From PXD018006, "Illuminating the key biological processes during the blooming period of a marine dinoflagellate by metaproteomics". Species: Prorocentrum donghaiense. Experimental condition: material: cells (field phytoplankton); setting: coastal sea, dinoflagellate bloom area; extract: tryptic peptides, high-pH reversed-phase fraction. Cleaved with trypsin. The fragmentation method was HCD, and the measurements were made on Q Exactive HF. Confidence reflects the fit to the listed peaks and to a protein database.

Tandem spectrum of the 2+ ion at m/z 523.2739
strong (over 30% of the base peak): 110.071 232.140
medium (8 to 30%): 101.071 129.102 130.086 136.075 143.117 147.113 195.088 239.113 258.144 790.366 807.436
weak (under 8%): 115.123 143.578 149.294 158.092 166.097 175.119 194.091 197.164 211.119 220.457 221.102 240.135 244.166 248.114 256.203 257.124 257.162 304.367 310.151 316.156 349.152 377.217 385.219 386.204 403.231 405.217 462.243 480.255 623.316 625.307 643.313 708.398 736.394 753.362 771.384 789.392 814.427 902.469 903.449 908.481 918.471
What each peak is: 147.113 y1 | 403.231 y3 | 623.316 y5 | 736.394 y6 | 807.436 y7 | 908.481 y8 | 239.113 b2 | 310.151 b3 | 480.255 b5 | 643.313 b6 | 771.384 b7 | 129.102 y1-18 | 130.086 y1-17 | 257.162 y2-18 | 258.144 y2-17 | 385.219 y3-18 | 386.204 y3-17 | 221.102 b2-18 | 405.217 b4-18 | 462.243 b5-18 | 625.307 b6-18 | 753.362 b7-18 | 211.119 a2 | 257.124 QQ internal | 349.152 GYQ internal | 101.071 imm(Q) | 110.071 imm(H) | 136.075 imm(Y)
Putative IDs:
1) HTALGYQQK (prob. 99%)
Modified residues: none
Molecular formula: C46H72N14O14
Precursor error: -1.9 ppm
Backbone bonds with an ion: 8 of 8
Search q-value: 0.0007
Source protein: Uncharacterized protein (PCOR1329_LOCUS34931, A0ABN9T2K6)
Precursor neutral mass: 1044.533 Da